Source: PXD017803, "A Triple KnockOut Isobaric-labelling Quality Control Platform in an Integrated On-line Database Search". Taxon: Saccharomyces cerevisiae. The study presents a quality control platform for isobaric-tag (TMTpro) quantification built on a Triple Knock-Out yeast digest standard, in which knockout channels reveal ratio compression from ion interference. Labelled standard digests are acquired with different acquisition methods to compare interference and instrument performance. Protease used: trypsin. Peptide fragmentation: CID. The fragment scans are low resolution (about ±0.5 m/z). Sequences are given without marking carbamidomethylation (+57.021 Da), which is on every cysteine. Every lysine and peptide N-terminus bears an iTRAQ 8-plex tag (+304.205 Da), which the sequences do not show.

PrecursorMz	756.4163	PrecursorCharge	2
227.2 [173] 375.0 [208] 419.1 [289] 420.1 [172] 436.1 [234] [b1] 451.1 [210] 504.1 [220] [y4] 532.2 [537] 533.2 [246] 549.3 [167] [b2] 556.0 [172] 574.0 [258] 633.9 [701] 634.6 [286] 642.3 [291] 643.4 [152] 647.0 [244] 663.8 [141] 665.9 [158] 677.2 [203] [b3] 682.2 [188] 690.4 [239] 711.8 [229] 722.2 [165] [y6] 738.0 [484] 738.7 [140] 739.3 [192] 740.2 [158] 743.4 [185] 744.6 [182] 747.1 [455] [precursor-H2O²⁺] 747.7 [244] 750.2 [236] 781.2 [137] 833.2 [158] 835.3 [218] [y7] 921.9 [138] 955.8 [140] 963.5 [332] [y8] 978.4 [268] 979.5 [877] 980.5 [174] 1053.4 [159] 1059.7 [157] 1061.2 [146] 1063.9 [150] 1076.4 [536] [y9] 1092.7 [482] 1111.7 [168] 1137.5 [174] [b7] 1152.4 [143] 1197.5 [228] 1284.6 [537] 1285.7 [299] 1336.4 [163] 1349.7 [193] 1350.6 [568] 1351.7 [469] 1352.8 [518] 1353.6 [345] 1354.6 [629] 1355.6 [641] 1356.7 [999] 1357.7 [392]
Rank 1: MLQLMSETVR
Confidence: 0.90
Theoretical neutral mass: 1510.8154 Da | Intensity explained: 14% | Backbone bonds with an ion: 6 of 9 | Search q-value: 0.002 | Source protein: Mitochondrial-processing peptidase subunit alpha (MAS2, P11914) | Observed mass: 1510.818 Da | Residues the ladder does not order: M5-S6, T8-R10